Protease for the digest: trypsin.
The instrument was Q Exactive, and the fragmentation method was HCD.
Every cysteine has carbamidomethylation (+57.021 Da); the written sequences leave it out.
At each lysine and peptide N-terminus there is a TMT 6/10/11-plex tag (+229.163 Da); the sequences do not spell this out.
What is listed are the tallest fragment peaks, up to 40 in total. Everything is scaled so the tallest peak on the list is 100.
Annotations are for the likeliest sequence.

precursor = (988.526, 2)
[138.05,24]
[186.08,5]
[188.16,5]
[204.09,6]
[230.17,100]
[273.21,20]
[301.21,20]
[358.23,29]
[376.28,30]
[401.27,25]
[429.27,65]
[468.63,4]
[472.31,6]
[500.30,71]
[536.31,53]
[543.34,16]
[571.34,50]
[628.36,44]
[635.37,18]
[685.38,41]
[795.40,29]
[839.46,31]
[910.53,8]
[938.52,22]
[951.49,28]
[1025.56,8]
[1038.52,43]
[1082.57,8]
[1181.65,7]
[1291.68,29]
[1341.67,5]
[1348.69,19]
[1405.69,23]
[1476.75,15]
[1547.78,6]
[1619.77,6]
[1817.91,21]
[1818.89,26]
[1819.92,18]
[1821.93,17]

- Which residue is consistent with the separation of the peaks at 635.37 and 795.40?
  The gap comes to 160.03. The residue that fits is cysteine (C) with carbamidomethylation, residue mass 160.03.

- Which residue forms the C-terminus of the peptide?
  K, that is, lysine.

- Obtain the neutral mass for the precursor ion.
  1975.037 Da, from (m/z − 1.00728) × 2.

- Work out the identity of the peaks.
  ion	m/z
intact tag	230.17
b4	500.30
b3	429.27
y2	536.31
b5	571.34
b6	628.36
y7	1038.52
b7	685.38
b9	839.46
y1	376.28
b2	358.23
y4	795.40
y10	1291.68
y6	951.49
a3	401.27
b10	938.52
a1	273.21
b1	301.21
y11	1348.69
y3	635.37
a5	543.34
y13	1476.75
a10	910.53
b12	1082.57
b11	1025.56
b13	1181.65
y14	1547.78
a4	472.31
b14	1341.67

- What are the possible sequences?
  AGAAAGGPGVSGVCVCK
Confidence: high
Alternative assignments: none found